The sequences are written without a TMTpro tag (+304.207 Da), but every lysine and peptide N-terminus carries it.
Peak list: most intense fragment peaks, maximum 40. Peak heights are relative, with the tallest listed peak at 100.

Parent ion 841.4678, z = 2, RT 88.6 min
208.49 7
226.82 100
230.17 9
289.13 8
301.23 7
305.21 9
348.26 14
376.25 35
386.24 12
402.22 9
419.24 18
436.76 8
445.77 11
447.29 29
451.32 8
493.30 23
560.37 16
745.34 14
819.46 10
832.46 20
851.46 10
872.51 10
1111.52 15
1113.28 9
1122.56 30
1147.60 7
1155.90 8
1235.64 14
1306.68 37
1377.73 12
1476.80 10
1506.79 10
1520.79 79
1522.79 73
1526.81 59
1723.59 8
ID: AALGTATLMELMR - 90%
PTMs: only the fixed ones
Elemental formula: C66[13C]7H129N17[15N]2O21S2
Matched intensity: 33%
Bond coverage: 4 of 12
Protein match: CDP-D-glucose-4,6-dehydratase (rfbG, Q6MMG6)
Residues: 105-117
Measured neutral mass: 1680.921 Da
Peaks accounted for: 289.13 y2-NH3+, 305.21 cleaved tag, 348.26 a1+, 376.25 b1+, 402.22 y3-NH3+, 419.24 y3+, 447.29 b2+, 560.37 b3+, 832.46 precursor-H2O++, 872.51 b7-H2O+, 1122.56 y10+, 1235.64 y11+, 1306.68 y12+

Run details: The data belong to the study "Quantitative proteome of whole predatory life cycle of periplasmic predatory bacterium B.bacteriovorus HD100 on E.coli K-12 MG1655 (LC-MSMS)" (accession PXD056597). This sample is of Bdellovibrio bacteriovorus HD100 origin. Digestion protease: trypsin. MS/MS acquired on Orbitrap Fusion Lumos.